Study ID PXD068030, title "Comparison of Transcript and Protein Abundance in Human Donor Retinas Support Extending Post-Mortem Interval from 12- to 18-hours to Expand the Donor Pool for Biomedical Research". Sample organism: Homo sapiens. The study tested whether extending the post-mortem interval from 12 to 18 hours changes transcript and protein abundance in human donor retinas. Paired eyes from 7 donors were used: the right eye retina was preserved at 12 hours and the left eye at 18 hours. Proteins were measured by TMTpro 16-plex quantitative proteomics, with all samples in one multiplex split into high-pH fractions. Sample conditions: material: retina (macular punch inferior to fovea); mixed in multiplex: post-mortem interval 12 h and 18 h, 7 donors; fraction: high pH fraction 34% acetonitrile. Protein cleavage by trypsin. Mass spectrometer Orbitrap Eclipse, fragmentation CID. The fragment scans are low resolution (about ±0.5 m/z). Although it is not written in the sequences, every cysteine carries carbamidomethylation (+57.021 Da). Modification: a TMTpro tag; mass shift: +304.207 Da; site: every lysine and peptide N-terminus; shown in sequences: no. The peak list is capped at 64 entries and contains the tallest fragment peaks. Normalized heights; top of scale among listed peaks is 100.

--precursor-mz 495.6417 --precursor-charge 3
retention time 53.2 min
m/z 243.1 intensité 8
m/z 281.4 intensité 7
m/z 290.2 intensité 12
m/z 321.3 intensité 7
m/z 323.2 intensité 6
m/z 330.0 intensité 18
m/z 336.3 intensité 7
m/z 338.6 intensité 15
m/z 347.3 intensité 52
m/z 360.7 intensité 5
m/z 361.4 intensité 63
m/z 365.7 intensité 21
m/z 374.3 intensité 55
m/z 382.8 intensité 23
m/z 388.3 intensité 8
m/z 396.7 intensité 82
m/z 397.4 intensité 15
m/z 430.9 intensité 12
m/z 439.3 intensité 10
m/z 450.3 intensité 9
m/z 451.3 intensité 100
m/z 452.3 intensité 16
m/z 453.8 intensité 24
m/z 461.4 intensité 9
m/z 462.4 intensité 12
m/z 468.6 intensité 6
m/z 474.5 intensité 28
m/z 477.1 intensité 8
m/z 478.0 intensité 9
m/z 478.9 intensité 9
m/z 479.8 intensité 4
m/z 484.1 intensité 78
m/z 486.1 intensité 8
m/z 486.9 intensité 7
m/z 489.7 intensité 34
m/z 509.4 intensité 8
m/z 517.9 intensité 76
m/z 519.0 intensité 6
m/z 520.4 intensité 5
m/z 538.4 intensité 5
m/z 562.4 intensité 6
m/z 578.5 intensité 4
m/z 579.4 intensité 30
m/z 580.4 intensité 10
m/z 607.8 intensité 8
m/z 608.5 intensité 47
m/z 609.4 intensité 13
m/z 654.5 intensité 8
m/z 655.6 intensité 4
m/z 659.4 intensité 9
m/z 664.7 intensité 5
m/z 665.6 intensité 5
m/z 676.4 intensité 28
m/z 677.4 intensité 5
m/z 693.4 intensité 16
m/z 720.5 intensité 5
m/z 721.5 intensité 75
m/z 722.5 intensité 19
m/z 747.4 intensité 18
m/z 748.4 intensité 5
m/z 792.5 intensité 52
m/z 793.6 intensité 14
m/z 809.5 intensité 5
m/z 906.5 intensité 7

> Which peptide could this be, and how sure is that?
{"GVFLANQK": "firm"}

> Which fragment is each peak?
y2²⁺ (290.2), y3²⁺ (347.3), b4²⁺ (361.4), y4²⁺ (382.8), b5²⁺ (396.7), y5²⁺ (439.3), y1 (451.3), y1 isotope (452.3), b6²⁺ (453.8), b2 (461.4), precursor-H2O³⁺ (489.7), b7²⁺ (517.9), y2 (579.4), b3 (608.5), b3 isotope (609.4), y3-NH3 (676.4), y3-NH3 isotope (677.4), y3 (693.4), b4 (721.5), b4 isotope (722.5), y4-NH3 (747.4), y4-NH3 isotope (748.4), b5 (792.5), b5 isotope (793.6), b6 (906.5)

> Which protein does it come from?
VPS10 domain-containing receptor SorCS2 (SORCS2, Q96PQ0), residues 453 to 460.